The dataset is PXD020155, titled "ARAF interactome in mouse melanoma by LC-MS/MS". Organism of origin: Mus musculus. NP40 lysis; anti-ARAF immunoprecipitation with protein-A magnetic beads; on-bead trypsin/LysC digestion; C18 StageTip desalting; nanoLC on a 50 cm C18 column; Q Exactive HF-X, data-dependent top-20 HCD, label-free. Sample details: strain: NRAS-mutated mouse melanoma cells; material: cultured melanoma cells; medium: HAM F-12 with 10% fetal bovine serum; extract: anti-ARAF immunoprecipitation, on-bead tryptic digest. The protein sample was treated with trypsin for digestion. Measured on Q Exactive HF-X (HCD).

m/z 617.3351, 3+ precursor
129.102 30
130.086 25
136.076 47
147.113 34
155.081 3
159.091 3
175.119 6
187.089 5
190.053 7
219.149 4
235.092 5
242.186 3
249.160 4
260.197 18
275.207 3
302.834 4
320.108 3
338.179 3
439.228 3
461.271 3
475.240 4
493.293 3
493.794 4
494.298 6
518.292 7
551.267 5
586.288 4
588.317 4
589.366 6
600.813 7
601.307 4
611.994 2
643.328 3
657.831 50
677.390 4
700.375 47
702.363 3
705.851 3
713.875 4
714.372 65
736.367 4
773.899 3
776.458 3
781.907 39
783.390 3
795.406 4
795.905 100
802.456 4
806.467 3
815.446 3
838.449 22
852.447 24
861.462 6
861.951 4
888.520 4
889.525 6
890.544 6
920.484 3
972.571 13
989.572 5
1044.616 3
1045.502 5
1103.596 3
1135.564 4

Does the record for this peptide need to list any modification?
Yes, it has cyclisation to pyroglutamate on the N-terminus.

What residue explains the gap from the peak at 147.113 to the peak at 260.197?
Peak-to-peak difference 113.084; matches leucine or isoleucine (L/I), residue mass 113.084.

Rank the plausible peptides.
* (pyro)-QERISRYQGVNLYIK [firm]

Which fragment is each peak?
  129.10 y1-H2O
  130.09 y1-NH3
  136.08 imm(Y)
  147.11 y1
  242.19 y2-H2O
  260.20 y2
  600.81 b10²⁺
  657.83 b11²⁺
  714.37 b12²⁺
  736.37 b6-NH3
  795.91 b13²⁺
  852.45 b14²⁺
  861.46 y14-NH3²⁺

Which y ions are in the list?
y1 and y2.